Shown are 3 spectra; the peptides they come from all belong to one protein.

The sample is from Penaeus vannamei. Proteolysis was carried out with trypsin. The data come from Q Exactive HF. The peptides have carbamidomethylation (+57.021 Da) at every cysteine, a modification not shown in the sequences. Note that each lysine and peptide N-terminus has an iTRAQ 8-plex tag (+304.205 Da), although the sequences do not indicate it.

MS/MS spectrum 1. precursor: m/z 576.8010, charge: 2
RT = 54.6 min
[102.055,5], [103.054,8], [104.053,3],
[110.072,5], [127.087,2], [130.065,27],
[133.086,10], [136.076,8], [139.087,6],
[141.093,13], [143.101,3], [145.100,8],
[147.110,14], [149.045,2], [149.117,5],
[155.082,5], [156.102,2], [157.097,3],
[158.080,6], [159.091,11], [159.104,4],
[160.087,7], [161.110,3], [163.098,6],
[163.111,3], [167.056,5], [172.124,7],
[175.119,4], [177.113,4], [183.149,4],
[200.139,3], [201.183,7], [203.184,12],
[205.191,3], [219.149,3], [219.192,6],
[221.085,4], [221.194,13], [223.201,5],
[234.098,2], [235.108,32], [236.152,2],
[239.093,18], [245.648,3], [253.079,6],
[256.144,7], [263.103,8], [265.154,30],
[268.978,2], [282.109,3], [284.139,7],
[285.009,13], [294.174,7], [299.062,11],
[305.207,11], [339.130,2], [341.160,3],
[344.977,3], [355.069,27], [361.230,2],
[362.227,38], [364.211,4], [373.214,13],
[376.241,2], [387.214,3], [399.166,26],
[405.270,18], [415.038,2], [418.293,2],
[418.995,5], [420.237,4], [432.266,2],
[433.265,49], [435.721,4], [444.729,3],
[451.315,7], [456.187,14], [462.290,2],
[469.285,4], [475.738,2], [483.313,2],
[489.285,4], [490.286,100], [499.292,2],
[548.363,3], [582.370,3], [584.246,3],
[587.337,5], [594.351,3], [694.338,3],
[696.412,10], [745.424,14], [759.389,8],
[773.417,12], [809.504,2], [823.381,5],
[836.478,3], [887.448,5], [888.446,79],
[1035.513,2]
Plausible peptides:
1. GAGPWDFV [firm]
Fragment ions:
490.286: b3+
888.446: b6+
433.265: b2+
362.227: b1+
265.154: y2+
405.270: a2+
745.424: a5+
773.417: b5+
305.207: whole tag
159.091: W immonium
587.337: b4+
1035.513: b7+
462.290: a3+

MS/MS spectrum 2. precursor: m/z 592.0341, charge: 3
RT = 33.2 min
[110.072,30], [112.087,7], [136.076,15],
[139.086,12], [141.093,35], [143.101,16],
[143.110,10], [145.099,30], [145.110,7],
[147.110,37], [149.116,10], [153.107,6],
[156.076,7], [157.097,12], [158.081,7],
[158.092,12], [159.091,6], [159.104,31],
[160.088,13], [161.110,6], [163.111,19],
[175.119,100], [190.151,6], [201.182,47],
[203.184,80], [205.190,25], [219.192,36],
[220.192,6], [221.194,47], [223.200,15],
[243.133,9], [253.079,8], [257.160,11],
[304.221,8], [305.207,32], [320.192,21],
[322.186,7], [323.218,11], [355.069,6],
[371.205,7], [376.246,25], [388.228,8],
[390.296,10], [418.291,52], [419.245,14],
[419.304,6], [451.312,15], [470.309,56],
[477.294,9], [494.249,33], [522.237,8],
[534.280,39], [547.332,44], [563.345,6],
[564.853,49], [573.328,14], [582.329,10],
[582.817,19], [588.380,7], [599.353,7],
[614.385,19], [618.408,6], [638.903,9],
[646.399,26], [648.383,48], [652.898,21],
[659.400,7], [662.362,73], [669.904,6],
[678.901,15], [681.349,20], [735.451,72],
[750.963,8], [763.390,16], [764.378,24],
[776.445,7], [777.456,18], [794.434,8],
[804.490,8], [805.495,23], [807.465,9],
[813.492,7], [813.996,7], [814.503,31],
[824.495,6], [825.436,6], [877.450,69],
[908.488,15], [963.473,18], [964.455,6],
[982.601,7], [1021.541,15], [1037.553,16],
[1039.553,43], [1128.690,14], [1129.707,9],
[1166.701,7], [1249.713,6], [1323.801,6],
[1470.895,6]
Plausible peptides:
1. LEVPKEPVVR [firm]
Fragment ions:
175.119: y1+
470.309: y4+
418.291: b1+
564.853: y7++
547.332: b2+
305.207: whole tag
646.399: b3+
652.898: b6++
614.385: y8++
678.901: y9++
1128.690: y7+
158.092: y1-NH3+
257.160: y2-NH3+
390.296: a1+
582.329: y5-NH3+
750.963: b8++
599.353: y5+
588.380: b5++
112.087: R-NH3 immonium
659.400: PKE internal
669.904: y9-H2O++
618.408: a3+

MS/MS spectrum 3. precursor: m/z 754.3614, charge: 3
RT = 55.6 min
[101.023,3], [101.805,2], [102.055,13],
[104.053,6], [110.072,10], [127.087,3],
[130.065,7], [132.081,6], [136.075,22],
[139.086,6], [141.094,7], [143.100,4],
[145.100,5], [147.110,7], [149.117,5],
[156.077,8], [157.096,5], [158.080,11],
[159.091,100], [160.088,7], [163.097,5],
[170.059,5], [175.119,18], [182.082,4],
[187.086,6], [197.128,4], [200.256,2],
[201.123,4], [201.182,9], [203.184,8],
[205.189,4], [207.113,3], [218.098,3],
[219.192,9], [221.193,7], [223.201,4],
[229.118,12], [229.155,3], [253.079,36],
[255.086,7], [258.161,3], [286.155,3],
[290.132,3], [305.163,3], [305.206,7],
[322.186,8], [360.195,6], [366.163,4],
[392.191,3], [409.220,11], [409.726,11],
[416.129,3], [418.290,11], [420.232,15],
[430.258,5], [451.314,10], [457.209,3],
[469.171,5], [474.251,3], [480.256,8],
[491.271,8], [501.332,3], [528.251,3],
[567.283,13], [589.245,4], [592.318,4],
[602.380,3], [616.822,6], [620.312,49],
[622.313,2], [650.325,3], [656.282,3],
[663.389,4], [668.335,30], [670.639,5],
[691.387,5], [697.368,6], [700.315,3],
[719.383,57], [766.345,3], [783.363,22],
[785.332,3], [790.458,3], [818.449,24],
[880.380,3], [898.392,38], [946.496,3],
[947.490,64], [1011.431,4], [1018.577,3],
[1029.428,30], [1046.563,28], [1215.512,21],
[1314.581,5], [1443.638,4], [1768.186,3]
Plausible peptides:
1. DAEVVEVWMDDTSASFR [firm]
Fragment ions:
159.091: W immonium
947.490: b6+
719.383: b4+
620.312: b3+
898.392: y8+
668.335: y6+
1029.428: y9+
1046.563: b7+
818.449: b5+
783.363: y7+
1215.512: y10+
175.119: y1+
420.232: b1+
567.283: y5+
102.055: E immonium
229.118: EV internal
409.220: y3+
480.256: y4+
322.186: y2+
491.271: b2+
104.053: M immonium
1314.581: y11+
691.387: a4+
592.318: a3+
201.123: EV-CO internal
1443.638: y12+
1011.431: y9-H2O+
766.345: y7-NH3+
258.161: VW-CO internal
392.191: y7++
880.380: y8-H2O+
790.458: a5+
305.163: y2-NH3+
286.155: VW internal
650.325: y6-H2O+

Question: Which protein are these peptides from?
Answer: Uncharacterized protein (C7M84_000986, A0A423TV32).

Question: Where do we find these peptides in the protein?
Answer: GAGPWDFV (65-72), DAEVVEVWMDDTSASFR (100-116), LEVPKEPVVR (143-152).

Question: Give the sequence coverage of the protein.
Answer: The peptides include 35 of the 283 residues of the protein (12%).